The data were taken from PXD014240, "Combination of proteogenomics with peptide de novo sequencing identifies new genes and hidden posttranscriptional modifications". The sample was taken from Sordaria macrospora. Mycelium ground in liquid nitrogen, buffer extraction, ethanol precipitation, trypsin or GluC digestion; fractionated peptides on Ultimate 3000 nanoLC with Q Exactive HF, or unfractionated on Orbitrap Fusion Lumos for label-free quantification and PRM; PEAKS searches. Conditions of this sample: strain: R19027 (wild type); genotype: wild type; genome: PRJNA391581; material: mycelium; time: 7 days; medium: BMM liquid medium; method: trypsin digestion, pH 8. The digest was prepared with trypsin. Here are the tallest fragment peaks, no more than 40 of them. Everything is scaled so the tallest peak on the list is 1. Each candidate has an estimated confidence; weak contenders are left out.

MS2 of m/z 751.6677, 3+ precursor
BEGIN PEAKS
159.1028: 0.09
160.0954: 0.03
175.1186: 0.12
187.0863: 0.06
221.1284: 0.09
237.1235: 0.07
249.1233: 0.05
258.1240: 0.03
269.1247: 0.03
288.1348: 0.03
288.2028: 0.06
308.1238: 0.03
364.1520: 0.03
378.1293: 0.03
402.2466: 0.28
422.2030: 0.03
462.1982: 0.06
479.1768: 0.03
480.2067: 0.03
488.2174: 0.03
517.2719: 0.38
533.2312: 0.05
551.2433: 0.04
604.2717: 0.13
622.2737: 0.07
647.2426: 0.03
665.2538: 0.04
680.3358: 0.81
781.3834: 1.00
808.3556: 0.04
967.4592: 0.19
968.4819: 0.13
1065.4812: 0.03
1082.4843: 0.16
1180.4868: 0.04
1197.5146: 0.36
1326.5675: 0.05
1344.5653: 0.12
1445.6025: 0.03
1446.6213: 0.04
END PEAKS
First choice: AASGYTAWTFDDWTYDNLR (0.99)
Chemical formula: C103H137N25O33
Calculated mass: 2251.9811 Da
Mass error: +0.1 ppm
Species: Sordaria macrospora
Precursor neutral mass: 2251.981 Da
Annotated peaks: [(175.1186, "y1"), (221.1284, "internal TF-CO"), (249.1233, "internal TF"), (258.1240, "internal AW"), (269.1247, "b4-H2O"), (288.1348, "internal WT"), (288.2028, "y2"), (308.1238, "internal SGY"), (364.1520, "internal TFD"), (378.1293, "internal FDD"), (402.2466, "y3"), (479.1768, "internal TFDD"), (517.2719, "y4"), (533.2312, "b6-H2O"), (551.2433, "b6"), (604.2717, "b7-H2O"), (622.2737, "b7"), (680.3358, "y5"), (781.3834, "y6"), (808.3556, "b8"), (967.4592, "y7"), (1082.4843, "y8"), (1180.4868, "y9-NH3"), (1197.5146, "y9"), (1326.5675, "y10-H2O"), (1344.5653, "y10")]